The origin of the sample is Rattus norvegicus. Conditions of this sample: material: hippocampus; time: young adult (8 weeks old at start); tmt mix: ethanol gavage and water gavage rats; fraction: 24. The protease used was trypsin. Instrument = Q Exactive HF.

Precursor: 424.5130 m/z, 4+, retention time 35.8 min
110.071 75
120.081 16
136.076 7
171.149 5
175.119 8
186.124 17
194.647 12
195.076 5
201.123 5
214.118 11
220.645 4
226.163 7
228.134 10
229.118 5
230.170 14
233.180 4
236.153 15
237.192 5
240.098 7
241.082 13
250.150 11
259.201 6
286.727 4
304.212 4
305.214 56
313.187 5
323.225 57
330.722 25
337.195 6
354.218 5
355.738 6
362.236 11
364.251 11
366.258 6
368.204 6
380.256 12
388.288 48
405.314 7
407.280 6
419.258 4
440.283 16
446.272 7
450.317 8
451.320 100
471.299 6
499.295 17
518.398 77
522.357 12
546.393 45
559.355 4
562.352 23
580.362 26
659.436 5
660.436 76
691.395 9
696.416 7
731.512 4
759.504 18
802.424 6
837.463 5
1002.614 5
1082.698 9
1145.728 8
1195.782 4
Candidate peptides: {"K(tmtpro)LNVVEQEK(tmtpro)": "probable, 90%"}
Calculated monoisotopic mass: 1694.0224 Da
Mass error: +0.3 ppm
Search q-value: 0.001
Order taken from the database: K1-L2, E6-Q7
Peak labels: {"186.12": "NV-CO internal", "201.12": "VE-CO internal", "214.12": "NV internal", "226.16": "y1(2+)", "228.13": "LN internal", "229.12": "VE internal", "305.21": "cleaved tag", "313.19": "NVV internal", "330.72": "b3(2+)", "380.26": "b4(2+)", "405.31": "a1", "451.32": "y1", "518.40": "a2", "546.39": "b2", "562.35": "y2-H2O", "580.36": "y2", "660.44": "b3", "691.40": "y3-NH3", "731.51": "a4", "759.50": "b4", "837.46": "y4"}